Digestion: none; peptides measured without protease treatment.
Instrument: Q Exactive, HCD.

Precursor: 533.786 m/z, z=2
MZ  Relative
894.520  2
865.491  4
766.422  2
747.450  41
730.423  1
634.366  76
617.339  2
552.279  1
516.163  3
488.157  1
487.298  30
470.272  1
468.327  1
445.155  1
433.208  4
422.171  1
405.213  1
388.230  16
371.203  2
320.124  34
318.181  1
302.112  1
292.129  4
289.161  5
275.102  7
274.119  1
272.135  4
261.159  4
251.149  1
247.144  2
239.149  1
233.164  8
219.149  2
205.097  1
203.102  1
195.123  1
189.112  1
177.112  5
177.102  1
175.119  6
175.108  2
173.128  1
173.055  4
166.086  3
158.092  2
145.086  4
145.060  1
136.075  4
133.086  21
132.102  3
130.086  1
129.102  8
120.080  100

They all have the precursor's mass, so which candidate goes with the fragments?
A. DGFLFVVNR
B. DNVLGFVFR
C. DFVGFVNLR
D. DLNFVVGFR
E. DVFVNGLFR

Candidate A. Match counts for b and y ions: 10 for A, 1 for B, 1 for C, 1 for D and 1 for E.

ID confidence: 99%
Fragment matches:
175.119	y1
289.161	y2
388.230	y3
487.298	y4
634.366	y5
747.450	y6
894.520	y7
173.055	b2
320.124	b3
433.208	b4
158.092	y1-NH3
272.135	y2-NH3
371.203	y3-NH3
470.272	y4-NH3
617.339	y5-NH3
730.423	y6-NH3
302.112	b3-H2O
145.060	a2
292.129	a3
405.213	a4
177.102	GF-CO internal
205.097	GF internal
219.149	FV-CO internal
233.164	FL-CO internal
247.144	FV internal
261.159	FL internal
318.181	GFL internal
120.080	F immonium